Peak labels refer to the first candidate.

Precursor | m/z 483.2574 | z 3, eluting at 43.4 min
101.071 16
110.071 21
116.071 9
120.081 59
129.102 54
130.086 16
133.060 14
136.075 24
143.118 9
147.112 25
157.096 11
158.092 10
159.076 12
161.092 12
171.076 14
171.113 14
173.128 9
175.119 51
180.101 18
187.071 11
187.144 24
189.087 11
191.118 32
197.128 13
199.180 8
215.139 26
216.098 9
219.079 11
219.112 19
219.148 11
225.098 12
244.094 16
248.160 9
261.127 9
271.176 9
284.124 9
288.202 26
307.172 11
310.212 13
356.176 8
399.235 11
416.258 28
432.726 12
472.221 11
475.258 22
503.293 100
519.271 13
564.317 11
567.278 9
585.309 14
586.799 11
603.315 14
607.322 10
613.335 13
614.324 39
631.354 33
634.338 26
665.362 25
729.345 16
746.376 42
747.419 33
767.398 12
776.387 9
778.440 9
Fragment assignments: 101.071 -> immonium Q, 129.102 -> int GV-CO, 157.096 -> int GV, 158.092 -> y1-NH3, 175.119 -> y1, 187.144 -> a2, 197.128 -> b2-H2O, 215.139 -> b2, 216.098 -> int QS, 219.079 -> int M(ox)A, 244.094 -> int DQ, 261.127 -> int LM(ox), 271.176 -> y2-NH3, 288.202 -> y2, 307.172 -> y5-H2O++, 310.212 -> b3-H2O, 399.235 -> y3-NH3, 416.258 -> y3, 475.258 -> b4, 503.293 -> y4, 585.309 -> b6-H2O, 603.315 -> b6, 613.335 -> y5-H2O, 614.324 -> y5-NH3, 631.354 -> y5, 729.345 -> y6-NH3, 746.376 -> y6
Candidate sequences: {"LTLM(ox)AGVDQSQLR": "99%"}
Modifications: oxidation on M4; Chemical formula: C60H106N18O21S; Calculated monoisotopic mass: 1446.7501 Da; Error: +0.2 ppm; Share of listed intensity explained: 53%; Cleavages seen: 9 of 12; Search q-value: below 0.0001

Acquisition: The sample material stems from Maribacter sp. MAR_2009_72. Sample details: strain: MAR_2009_72 (DSM 29384); material: cells; medium: HaHa_100V with 0.3 g/L casamino acids; treatment: galactose; dose: 2 g/L; time: harvest at OD600 0.25. Enzyme: trypsin. How were the spectra acquired? On Q Exactive HF, using HCD.